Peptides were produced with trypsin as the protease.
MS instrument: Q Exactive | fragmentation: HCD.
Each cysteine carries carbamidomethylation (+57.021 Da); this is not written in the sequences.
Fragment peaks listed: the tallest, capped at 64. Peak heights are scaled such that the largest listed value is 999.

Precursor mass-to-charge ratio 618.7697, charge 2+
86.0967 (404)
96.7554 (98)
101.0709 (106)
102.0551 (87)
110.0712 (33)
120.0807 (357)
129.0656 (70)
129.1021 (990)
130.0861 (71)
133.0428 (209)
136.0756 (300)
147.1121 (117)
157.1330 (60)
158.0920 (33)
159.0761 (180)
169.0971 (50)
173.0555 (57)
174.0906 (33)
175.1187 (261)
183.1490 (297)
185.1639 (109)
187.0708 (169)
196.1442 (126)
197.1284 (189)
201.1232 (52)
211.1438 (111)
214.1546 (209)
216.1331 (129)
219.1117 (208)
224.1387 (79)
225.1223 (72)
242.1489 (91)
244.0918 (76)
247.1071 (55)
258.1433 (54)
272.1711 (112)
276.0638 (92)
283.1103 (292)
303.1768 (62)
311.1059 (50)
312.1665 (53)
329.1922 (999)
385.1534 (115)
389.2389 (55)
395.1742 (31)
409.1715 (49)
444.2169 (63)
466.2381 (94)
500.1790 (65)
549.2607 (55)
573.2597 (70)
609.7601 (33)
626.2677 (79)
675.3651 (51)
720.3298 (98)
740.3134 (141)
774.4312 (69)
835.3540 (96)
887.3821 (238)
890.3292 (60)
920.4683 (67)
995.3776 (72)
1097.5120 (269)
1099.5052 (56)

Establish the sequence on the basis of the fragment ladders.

The precursor at m/z 618.7697 with charge 2+ has a neutral mass of 1235.525 Da.

y series, reading in from the C-terminus, initial value water plus a proton (19.018):
y1 175.1187: +156.1009 = R
y3 329.1922: +154.0735 = possibly G + P (order not shown)
y4 444.2169: +115.0247 = D
y5 573.2597: +129.0428 = E
y6 720.3298: +147.0701 = F
y7 835.3540: +115.0242 = D
y8 995.3776: +160.0236 = C(+57.02)
Subtract the last y ion from the whole peptide (MH+): 241.15 = possibly L/I + Q (order not shown)

Putting the steps together: [gap 241.15]CDFED[gap 154.0735]R. This is not a full sequence.

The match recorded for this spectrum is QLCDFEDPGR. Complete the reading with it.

241.15: QL, 241.143 by calculation
154.0735: PG, 154.074 by calculation
The whole peptide comes to 1235.524 Da, against 1235.525 measured.

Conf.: very high, 99%
Annotation:
- immonium L/I, 86.10
- a1, 101.07
- immonium E, 102.06
- immonium F, 120.08
- immonium C(cam), 133.04
- y1-NH3, 158.09
- y1, 175.12
- a2, 214.15
- b2-H2O, 224.14
- b2-NH3, 225.12
- b2, 242.15
- y3-NH3, 312.17
- y3, 329.19
- b3-NH3, 385.15
- y7-H2O++, 409.17
- y4, 444.22
- b4-NH3, 500.18
- y5, 573.26
- p-H2O++, 609.76
- y6, 720.33
- y7, 835.35
- b7-H2O, 890.33
- y8, 995.38
Likely interfering peptide: M(+15.99)YDDSKPIFNCYQR/3 at m/z 618.27, with y2 303.18, b2 311.11, y3 466.24, y4 626.27, y5 740.31, y6 887.38, y8 1097.51